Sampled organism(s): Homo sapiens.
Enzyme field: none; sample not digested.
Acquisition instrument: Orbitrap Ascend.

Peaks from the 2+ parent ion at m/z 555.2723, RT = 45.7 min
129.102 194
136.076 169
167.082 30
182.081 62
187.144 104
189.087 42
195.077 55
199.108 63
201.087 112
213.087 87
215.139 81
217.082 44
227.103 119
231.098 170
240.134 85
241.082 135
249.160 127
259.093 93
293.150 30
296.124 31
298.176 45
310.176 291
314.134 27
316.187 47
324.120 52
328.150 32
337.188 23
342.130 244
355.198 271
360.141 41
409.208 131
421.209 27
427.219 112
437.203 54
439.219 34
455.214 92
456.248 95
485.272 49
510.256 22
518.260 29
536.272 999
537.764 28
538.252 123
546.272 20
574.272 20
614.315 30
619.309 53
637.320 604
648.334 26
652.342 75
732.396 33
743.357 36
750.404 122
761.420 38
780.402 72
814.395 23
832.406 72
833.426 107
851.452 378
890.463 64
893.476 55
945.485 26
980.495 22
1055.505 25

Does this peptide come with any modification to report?
No modifications to list.

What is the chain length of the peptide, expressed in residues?
Residue count: 9.

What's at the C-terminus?
Y (tyrosine).

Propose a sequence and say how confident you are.
EETLTPEKY [very high, 99%]

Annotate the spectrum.
136.076 imm(Y) | 182.081 y1 | 187.144 TL-28 internal | 199.108 TP internal | 215.139 TL internal | 227.103 PE internal | 231.098 a2 | 241.082 b2-18 | 259.093 b2 | 293.150 y2-17 | 298.176 TLT-18 internal | 310.176 y2 | 316.187 TLT internal | 328.150 TPE internal | 337.188 PEK-18 internal | 342.130 b3-18 | 355.198 PEK internal | 360.141 b3 | 421.209 y3-18 | 439.219 y3 | 455.214 b4-18 | 456.248 TPEK internal | 518.260 y4-18 | 536.272 y4 | 546.272 p-18^2 | 574.272 b5 | 619.309 y5-18 | 637.320 y5 | 732.396 y6-18 | 750.404 y6 | 851.452 y7 | 980.495 y8

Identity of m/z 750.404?
m/z 750.404 is y6: the last 6 residues (LTPEKY), charge 1+.

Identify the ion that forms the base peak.
Peak m/z 536.272 -> y4: the last 4 residues (PEKY), charge 1+.

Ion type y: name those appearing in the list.
y1, y2, y3, y4, y5, y6, y7 and y8.